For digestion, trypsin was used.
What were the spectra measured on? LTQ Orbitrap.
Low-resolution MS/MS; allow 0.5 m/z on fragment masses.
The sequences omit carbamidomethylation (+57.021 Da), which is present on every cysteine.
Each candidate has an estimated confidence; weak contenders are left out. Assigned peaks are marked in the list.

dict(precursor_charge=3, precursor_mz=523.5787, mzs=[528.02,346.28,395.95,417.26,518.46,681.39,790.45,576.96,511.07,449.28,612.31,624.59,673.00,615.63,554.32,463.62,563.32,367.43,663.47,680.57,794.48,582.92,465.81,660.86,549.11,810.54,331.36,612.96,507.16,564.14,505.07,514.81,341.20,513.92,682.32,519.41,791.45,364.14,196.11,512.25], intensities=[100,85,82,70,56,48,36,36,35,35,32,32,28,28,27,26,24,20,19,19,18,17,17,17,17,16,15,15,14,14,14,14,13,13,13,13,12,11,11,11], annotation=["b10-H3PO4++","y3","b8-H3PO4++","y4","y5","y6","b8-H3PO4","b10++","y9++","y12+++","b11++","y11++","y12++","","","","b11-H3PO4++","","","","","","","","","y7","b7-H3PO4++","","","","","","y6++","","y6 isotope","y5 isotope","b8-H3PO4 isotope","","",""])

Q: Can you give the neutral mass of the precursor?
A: 1567.714 Da, found by subtracting 1.00728 from the m/z and multiplying the difference by 3.

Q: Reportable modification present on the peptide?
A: Yes, it bears phosphorylation on S2.

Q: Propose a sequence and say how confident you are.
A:
1. GS[Phospho]PARPLEYTAGNR	99%

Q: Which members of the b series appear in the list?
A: b10 and b11.

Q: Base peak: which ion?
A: The signal at m/z 528.02 is annotated b10-H3PO4++: the first 10 residues (GSPARPLEYT), charge 2+ after loss of phosphoric acid.

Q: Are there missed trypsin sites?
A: Zero.